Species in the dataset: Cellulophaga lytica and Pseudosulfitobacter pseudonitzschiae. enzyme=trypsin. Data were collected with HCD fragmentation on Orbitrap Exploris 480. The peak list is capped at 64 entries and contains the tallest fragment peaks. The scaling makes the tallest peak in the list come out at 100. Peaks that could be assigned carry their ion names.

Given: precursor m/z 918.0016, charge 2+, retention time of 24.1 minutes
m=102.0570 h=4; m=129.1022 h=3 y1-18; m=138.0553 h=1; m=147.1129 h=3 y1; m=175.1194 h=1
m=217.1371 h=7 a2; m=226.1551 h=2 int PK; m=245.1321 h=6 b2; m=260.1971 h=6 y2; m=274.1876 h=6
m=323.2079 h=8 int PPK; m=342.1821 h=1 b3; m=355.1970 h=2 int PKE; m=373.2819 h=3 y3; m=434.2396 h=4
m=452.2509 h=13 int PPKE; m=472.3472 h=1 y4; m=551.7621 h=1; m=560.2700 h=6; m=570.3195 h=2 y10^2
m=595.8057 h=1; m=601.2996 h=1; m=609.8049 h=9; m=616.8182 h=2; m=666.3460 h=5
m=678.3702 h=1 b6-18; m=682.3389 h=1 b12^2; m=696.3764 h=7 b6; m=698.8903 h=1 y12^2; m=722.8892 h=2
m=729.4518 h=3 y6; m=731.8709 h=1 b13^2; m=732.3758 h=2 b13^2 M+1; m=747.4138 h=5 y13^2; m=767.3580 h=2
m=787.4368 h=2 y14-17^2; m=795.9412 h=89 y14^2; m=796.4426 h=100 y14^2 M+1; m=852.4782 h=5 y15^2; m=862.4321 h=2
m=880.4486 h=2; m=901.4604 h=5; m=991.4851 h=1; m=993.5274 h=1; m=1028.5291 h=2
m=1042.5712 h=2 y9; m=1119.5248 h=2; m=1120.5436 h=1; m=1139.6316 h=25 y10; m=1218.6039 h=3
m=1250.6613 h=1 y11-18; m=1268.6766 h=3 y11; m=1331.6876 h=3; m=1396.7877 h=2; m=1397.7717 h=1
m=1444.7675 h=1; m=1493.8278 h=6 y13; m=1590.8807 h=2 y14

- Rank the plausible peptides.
  MLPPKEPPTDEQVILK (99%)

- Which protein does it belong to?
  Biopolymer transport protein ExbD/TolR (Celly_1828, F0RC17, Cellulophaga lytica), residues 41 to 56.

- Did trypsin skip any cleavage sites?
  1, on the C-terminal side of K5.